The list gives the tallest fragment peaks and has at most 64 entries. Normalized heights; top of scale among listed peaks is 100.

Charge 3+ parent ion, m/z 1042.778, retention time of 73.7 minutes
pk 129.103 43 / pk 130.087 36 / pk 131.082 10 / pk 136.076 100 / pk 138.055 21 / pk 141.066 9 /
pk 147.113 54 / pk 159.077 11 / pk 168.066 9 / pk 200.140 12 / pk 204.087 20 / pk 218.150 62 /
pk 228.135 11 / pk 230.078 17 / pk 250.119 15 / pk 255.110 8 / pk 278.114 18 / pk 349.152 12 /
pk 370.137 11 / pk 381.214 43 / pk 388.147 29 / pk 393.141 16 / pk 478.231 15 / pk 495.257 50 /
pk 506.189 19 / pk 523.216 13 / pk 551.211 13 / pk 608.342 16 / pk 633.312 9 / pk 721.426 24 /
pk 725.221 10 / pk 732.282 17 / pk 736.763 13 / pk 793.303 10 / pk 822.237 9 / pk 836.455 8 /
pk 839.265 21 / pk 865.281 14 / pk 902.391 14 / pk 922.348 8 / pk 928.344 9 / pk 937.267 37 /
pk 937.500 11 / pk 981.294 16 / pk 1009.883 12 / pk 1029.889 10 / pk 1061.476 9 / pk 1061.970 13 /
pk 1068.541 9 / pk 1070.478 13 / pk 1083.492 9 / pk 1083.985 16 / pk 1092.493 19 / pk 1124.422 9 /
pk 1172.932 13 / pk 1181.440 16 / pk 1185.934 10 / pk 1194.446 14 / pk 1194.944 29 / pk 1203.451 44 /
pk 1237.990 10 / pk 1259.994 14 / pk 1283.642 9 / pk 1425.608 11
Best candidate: GTNDYYNDPNGNHLTESQMTDLINYAK + a calcium ion in place of two protons (+37.947 Da) (site open) - probable, 90%
Neutral mass: 3125.312 Da
Identified fragments:
147.11 → y1
218.15 → y2
381.21 → y3
495.26 → y4
608.34 → y5
721.43 → y6
836.46 → y7
937.50 → y8
1068.54 → y9
1283.64 → y11
159.08 → b2
388.15 → b4
551.21 → b5
981.29 → b8
922.35 → b16(2+)
1029.89 → b18(2+)
1203.45 → b21(2+)
1259.99 → b22(2+)
129.10 → y1-H2O
130.09 → y1-NH3
200.14 → y2-H2O
478.23 → y4-NH3
633.31 → y11-H2O(2+)
141.07 → b2-H2O
255.11 → b3-H2O
370.14 → b4-H2O
1194.45 → b21-H2O(2+)
1194.94 → b21-NH3(2+)
131.08 → a2
523.22 → a5
228.14 → internal IN
230.08 → internal ND
250.12 → internal YN-CO
278.11 → internal YN
349.15 → internal NYA
393.14 → internal NDY
136.08 → imm Y

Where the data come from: Enzyme used for proteolysis: trypsin. Note that the data were acquired on Orbitrap Fusion Lumos with HCD fragmentation.